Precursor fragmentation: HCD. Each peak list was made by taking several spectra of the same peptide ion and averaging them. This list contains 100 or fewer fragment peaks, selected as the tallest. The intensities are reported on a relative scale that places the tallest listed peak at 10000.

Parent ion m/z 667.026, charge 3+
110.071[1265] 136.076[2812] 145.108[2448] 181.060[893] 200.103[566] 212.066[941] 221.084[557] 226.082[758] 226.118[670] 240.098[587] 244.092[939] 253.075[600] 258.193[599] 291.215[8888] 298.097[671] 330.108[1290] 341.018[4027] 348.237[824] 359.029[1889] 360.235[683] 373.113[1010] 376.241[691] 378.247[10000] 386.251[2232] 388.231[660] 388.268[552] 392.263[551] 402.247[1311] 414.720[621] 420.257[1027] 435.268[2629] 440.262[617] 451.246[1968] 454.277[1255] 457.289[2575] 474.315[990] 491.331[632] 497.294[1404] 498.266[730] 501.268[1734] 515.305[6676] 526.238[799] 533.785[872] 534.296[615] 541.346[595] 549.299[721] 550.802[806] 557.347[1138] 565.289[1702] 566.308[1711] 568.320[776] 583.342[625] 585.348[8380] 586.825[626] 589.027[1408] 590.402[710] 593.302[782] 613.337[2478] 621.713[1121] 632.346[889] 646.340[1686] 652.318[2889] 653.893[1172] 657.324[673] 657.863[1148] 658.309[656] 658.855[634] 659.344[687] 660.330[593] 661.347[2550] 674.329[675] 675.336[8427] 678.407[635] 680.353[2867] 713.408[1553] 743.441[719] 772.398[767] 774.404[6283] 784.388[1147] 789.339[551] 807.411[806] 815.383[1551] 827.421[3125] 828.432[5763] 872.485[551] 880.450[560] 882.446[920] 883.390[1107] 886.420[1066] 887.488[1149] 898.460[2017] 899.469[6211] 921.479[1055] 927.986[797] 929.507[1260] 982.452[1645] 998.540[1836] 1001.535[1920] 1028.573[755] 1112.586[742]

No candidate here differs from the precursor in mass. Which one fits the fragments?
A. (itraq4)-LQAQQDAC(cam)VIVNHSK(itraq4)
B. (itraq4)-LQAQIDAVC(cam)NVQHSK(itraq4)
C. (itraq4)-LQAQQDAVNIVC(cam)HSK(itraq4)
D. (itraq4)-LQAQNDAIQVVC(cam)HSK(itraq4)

C, namely (itraq4)-LQAQQDAVNIVC(cam)HSK(itraq4). The matched b and y ions number 12 for A, 8 for B, 19 for C and 13 for D.

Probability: 99%
Fragment annotation:
378.247,y2
291.215,y1
675.336,y4
585.348,b4
515.305,y3
774.404,y5
899.469,b7
828.432,b6
457.289,b3
661.347,precursor-17^3+
145.108,cleaved tag
386.251,b2
1001.535,y7
998.540,b8
501.268,y7^2+
713.408,b5
497.294,y3-18
110.071,Imm-H
887.488,y6
557.347,a4
244.092,internal QD
882.446,b7-17
550.802,y8^2+
807.411,y13^2+
568.320,b4-17
1112.586,b9
360.235,y2-18
657.324,y4-18
298.097,internal C(cam)H
658.309,y4-17
440.262,b3-17
258.193,b1
200.103,internal QA